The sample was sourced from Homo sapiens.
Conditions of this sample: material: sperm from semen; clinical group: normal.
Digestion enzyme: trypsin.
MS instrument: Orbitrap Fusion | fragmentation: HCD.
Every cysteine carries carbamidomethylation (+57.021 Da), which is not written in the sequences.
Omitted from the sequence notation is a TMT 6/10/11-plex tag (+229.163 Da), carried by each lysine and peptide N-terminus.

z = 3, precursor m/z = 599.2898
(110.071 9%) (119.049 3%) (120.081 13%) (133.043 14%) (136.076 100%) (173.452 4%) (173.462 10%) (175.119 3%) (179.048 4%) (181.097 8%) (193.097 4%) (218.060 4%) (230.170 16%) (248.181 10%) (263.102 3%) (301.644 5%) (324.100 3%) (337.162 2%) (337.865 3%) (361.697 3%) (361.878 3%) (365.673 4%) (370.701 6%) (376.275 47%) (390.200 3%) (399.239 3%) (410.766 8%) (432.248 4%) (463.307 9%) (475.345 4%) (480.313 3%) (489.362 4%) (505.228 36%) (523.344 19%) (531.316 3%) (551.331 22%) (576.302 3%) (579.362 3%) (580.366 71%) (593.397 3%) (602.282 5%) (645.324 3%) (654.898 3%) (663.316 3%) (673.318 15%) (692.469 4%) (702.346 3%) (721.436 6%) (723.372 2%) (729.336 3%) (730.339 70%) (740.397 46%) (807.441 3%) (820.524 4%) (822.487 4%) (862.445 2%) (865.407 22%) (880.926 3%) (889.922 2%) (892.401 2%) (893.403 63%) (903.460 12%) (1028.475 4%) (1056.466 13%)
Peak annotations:
m/z 120.081: imm F
m/z 133.043: imm C(cam)
m/z 136.076: imm Y
m/z 218.060: int CG
m/z 230.170: tag ion
m/z 324.100: int YC
m/z 370.701: y4^2
m/z 376.275: y1
m/z 390.200: b1
m/z 505.228: b2
m/z 523.344: y2
m/z 580.366: y3
m/z 602.282: b3
m/z 645.324: a4
m/z 673.318: b4
m/z 702.346: a5
m/z 723.372: y4-NH3
m/z 730.339: b5
m/z 740.397: y4
m/z 865.407: a6
m/z 893.403: b6
m/z 903.460: y5
m/z 1028.475: a7
m/z 1056.466: b7
Potential peptides: {"CDPAGYYCGFK": "very high"}
Mods: only the fixed ones
Calculated mass: 1794.8475 Da
Precursor mass error: +0.0 ppm
Bonds covered: 10 of 10
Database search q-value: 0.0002
Source protein: Proteasome subunit alpha type-6 (PSMA6, P60900)
Organism: Homo sapiens
Observed mass: 1794.848 Da